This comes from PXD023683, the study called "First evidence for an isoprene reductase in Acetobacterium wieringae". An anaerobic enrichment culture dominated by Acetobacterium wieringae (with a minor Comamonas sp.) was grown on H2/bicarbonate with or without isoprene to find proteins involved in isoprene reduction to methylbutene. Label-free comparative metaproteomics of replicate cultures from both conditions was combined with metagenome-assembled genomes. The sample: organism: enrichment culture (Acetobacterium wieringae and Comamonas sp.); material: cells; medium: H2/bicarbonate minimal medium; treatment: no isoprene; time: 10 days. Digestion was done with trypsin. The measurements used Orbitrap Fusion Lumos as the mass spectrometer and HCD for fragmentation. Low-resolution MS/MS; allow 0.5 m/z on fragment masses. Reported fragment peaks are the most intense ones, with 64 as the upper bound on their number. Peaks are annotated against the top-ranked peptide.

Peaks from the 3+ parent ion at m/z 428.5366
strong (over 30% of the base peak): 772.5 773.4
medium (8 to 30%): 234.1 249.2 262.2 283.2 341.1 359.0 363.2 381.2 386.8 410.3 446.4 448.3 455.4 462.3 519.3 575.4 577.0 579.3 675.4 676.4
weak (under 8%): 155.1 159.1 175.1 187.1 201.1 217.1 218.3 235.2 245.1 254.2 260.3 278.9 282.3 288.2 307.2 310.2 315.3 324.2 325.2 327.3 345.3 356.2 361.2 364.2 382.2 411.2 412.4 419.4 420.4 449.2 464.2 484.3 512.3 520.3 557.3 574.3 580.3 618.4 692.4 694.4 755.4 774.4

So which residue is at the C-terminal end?
Arginine, written R.

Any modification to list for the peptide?
Negative.

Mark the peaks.
mz,ion
175.1,y1 +R
262.2,y2 +S
448.3,y4 +GE
519.3,y5 +A
618.4,y6 +V
675.4,y7 +G
772.5,y8 +P
386.8,y8²⁺
455.4,y9²⁺ +H
577.0,y11²⁺ +GW
245.1,y2-NH3
446.4,y9-H2O²⁺
159.1,immonium W
449.2,y4 13C
520.3,y5 13C
676.4,y7 13C
773.4,y8 13C

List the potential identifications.
MGWHPGVAGESR
How sure: 99%

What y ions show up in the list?
y1, y2, y4, y5, y6, y7, y8, y9 and y11.

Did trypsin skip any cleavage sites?
Zero.

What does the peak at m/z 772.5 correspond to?
m/z 772.5: y8, the last 8 residues (PGVAGESR), charge 1+.